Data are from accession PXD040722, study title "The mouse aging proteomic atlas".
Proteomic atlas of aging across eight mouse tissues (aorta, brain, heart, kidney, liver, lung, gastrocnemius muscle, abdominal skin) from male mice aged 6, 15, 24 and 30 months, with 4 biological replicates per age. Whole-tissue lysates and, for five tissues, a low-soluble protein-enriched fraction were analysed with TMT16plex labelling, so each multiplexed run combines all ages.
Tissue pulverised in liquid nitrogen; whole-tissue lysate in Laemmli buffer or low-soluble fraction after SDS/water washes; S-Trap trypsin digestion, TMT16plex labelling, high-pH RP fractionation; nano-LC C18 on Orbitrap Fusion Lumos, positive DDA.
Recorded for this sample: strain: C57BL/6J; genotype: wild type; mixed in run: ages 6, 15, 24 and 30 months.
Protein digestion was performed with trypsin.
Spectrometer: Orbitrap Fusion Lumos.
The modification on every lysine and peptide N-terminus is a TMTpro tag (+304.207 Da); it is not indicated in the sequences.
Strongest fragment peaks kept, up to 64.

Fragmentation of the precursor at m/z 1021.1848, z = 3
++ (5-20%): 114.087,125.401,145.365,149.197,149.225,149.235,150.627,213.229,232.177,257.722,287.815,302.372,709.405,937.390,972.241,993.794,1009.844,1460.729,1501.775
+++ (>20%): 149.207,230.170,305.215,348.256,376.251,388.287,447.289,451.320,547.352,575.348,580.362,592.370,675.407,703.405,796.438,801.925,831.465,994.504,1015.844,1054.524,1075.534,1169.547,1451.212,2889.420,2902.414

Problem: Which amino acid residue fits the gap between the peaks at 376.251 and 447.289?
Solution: The distance between the peaks is 71.038, which fits the residue mass of alanine (A), 71.037.

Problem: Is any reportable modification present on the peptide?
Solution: Modifications to report: none.

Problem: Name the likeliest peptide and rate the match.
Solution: AAQQQEDQEQKDEESEEK (0.99)

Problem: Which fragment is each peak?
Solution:
  451.320 y(1)
  580.362 y(2)
  709.405 y(3)
  796.438 y(4)
  1054.524 y(6)
  1169.547 y(7)
  376.251 b(1)
  447.289 b(2)
  575.348 b(3)
  703.405 b(4)
  831.465 b(5)
  1075.534 b(7)
  348.256 a(1)
  547.352 a(3)
  675.407 a(4)
  305.215 tag ion

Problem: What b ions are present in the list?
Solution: b1, b2, b3, b4, b5 and b7.